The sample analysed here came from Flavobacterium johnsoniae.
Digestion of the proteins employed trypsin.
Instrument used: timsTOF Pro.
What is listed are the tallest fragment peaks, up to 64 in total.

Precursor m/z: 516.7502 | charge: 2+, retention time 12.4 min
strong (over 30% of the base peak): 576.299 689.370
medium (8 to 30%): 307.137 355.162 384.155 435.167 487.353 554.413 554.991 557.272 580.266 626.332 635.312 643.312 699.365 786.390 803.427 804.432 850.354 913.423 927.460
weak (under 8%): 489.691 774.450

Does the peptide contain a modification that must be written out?
No reportable modification.

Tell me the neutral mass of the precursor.
The neutral mass is 1031.486 Da, from (m/z − 1.00728) × 2.

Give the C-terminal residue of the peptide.
Lysine (K).

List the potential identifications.
  DNNISVNEK, probability 99%

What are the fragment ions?
y5: 576.299
b6: 643.312
y6: 689.370
y7-NH3: 786.390
y7: 803.427
y7 13C: 804.432